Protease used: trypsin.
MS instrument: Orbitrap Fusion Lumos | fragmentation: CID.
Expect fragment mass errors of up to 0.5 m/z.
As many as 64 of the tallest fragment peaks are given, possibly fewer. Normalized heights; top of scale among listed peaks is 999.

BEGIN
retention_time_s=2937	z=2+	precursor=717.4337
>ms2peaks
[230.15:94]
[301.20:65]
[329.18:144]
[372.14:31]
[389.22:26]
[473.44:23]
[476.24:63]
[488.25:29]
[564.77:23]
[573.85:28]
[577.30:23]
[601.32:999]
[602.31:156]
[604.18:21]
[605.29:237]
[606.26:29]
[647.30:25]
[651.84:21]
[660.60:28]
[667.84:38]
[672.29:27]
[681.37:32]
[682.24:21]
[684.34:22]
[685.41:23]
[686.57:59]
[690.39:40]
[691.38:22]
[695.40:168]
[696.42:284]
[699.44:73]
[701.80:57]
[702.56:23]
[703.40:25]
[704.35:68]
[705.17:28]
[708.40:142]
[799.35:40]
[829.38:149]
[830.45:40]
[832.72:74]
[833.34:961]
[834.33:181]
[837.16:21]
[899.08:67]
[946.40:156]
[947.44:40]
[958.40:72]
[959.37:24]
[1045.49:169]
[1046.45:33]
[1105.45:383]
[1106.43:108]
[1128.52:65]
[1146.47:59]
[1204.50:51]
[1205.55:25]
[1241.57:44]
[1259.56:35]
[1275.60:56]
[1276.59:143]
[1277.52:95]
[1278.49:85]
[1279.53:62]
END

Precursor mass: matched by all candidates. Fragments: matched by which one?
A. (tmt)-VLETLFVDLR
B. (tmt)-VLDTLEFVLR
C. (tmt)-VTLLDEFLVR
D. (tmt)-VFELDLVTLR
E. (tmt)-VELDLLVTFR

D ((tmt)-VFELDLVTLR). How many b and y ions does each candidate match? 5 for A, 5 for B, 4 for C, 15 for D and 5 for E.

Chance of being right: 0.99
Fragment annotation: {"389.22": "y3", "488.25": "y4", "601.32": "y5", "829.38": "y7", "958.40": "y8", "1105.45": "y9", "329.18": "b1", "476.24": "b2", "605.29": "b3", "833.34": "b5", "946.40": "b6", "1045.49": "b7", "1146.47": "b8", "1259.56": "b9", "372.14": "y3-NH3", "1128.52": "b8-H2O", "1241.57": "b9-H2O", "577.30": "a3", "690.39": "a4", "708.40": "parent-H2O 2+", "602.31": "y5 isotope", "606.26": "b3 isotope", "830.45": "y7 isotope", "834.33": "b5 isotope", "947.44": "b6 isotope", "959.37": "y8 isotope", "1046.45": "b7 isotope", "1106.43": "y9 isotope"}